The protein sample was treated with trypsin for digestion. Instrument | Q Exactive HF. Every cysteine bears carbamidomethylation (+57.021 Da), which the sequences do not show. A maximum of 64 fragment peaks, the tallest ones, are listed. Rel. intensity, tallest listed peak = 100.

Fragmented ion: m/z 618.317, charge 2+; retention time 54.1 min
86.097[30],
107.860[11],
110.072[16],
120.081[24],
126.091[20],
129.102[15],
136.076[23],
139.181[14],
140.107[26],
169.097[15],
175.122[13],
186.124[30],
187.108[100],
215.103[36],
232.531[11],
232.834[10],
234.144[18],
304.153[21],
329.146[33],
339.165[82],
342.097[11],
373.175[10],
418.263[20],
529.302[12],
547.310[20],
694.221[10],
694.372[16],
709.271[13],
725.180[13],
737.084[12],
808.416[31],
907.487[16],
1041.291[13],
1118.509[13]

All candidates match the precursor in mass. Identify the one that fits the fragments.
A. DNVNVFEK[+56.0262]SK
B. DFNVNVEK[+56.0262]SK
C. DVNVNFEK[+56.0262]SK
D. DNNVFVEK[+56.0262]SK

Chosen: C (DVNVNFEK[+56.0262]SK). Count of matched b and y ions: 6 for A, 3 for B, 8 for C and 3 for D.

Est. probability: 0.90
Explained peaks:
- 234.14: y2
- 418.26: y3
- 547.31: y4
- 694.37: y5
- 808.42: y6
- 907.49: y7
- 215.10: b2
- 329.15: b3
- 129.10: y1-H2O
- 529.30: y4-H2O
- 187.11: a2
- 120.08: immonium F